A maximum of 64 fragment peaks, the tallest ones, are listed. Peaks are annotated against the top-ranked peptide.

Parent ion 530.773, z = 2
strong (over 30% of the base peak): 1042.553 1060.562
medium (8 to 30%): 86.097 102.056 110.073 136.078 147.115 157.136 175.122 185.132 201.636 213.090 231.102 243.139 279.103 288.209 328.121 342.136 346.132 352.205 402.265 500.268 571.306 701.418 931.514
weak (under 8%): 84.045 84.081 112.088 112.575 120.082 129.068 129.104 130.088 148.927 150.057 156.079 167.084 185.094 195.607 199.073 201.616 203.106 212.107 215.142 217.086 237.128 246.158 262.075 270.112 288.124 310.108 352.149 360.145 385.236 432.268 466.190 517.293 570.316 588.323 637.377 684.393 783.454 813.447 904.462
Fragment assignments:
84.045: Imm-E-H2O
86.097: Imm-L/I
102.056: a1
112.088: Imm-R-NH3
175.122: y1
203.106: a2
213.090: b2-H2O
231.102: b2
342.136: b3-H2O
360.145: b3
385.236: y3-NH3
402.265: y3
500.268: y4-NH3
517.293: y4
570.316: y5-H2O
571.306: y5-NH3
684.393: y6-NH3
701.418: y6
931.514: y8
1060.562: precursor
Proposed sequence: ETELADARR
How sure: 99%
Mods: none
Chemical formula: C42H73N15O17
Calculated mass: 1059.5309 Da
Cleavages seen: 6 of 8
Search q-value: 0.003
Protein's organism: Homo sapiens
Observed mass: 1059.531 Da

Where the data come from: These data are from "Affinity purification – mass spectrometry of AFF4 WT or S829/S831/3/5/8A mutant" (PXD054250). The sample comes from Homo sapiens. Sample conditions: strain: HEK293T; material: cells; treatment: insulin; dose: 100 nM; time: 30 min; extract: anti-FLAG immunoprecipitation. Proteolysis: trypsin. MS instrument: Orbitrap Fusion Lumos. Fragments with a clear isotope pattern were recalculated as singly charged ions.